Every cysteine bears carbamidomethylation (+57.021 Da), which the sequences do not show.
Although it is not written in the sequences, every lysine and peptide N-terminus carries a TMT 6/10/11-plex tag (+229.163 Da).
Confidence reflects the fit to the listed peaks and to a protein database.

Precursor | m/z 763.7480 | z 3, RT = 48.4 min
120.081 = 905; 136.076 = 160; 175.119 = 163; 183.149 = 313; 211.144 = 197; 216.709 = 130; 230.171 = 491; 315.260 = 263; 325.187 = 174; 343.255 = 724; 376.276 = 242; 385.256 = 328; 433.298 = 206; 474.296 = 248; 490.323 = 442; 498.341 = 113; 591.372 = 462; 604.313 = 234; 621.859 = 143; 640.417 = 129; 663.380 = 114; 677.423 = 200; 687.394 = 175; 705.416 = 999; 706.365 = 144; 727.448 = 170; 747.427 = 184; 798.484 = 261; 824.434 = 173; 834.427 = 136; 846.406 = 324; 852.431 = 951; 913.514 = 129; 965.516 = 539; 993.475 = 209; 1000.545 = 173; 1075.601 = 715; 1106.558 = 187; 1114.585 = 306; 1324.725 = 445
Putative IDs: {"TSADTFIPLNSDASAALPLR": "99%"}
Mods: only the fixed ones; Calculated monoisotopic mass: 2288.2215 Da; Bonds covered: 12 of 19; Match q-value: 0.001; Species: Rattus norvegicus; Observed mass: 2288.222 Da; Specificity: one end was not made by the enzyme; Stretches of unproven order: T1-D4, T5-F6, P8-L9, P18-L19
Assignments:
m/z 120.081: immonium F
m/z 175.119: y1+
m/z 230.171: intact tag
m/z 325.187: PLN internal
m/z 385.256: y3+
m/z 498.341: y4+
m/z 604.313: b4+
m/z 640.417: y6+
m/z 727.448: y7+
m/z 798.484: y8+
m/z 824.434: a6+
m/z 834.427: b6-H2O+
m/z 852.431: b6+
m/z 913.514: y9+
m/z 965.516: b7+
m/z 1000.545: y10+
m/z 1114.585: y11+
m/z 1324.725: y13+

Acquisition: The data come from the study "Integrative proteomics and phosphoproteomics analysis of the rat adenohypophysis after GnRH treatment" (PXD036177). Organism of origin: Rattus norvegicus. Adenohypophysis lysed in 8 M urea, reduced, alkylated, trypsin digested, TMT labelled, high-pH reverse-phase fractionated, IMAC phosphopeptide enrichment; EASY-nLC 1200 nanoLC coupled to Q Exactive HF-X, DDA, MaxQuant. Experimental condition: material: adenohypophysis; multiplexed conditions: negative control and GnRH (gonadorelin) treated. Protein digestion was performed with trypsin. Dissociation method: HCD.